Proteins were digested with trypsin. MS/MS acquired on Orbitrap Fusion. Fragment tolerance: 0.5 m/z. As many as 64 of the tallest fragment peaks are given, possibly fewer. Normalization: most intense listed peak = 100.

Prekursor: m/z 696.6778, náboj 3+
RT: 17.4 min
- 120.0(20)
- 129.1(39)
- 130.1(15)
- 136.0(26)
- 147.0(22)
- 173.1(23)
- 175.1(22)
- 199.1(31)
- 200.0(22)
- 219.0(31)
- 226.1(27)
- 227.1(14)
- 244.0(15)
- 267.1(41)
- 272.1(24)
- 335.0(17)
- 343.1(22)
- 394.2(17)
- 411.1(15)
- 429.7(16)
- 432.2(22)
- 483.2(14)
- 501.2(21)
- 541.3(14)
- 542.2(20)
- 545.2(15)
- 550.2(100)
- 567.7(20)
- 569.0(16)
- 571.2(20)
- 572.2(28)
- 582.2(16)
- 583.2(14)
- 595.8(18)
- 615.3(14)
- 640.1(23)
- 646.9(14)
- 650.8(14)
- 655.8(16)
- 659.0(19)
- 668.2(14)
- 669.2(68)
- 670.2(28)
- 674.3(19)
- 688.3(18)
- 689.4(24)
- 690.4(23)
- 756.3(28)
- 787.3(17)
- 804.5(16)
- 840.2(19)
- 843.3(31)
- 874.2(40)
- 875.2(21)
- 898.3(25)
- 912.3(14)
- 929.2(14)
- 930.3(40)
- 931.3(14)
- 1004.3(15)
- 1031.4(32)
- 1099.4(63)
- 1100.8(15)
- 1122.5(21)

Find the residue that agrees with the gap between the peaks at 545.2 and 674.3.
A difference of 129.1 is observed; it matches glutamate (E), residue mass 129.0.

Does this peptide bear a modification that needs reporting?
The answer is no.

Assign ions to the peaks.
175.1 = y1, 343.1 = y3, 501.2 = y5, 572.2 = y6, 669.2 = y7, 756.3 = y8, 843.3 = y9, 930.3 = y10, 1031.4 = y11, 545.2 = b5, 674.3 = b6, 787.3 = b7, 929.2 = b9, 912.3 = b9-NH3 or y10-H2O, 670.2 = y7+i, 931.3 = y10+i

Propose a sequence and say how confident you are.
QSTEVELAAQTSSSPAGTPAR, near certain

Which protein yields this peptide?
MIP15309p (kuk-RB, D3DML4, Drosophila melanogaster), residues 366 to 386 (other genes whose proteins hold it: 1).

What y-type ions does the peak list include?
y1, y3, y5, y6, y7, y8, y9, y10 and y11.

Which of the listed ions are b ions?
b5, b6, b7 and b9.

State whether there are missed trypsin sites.
No.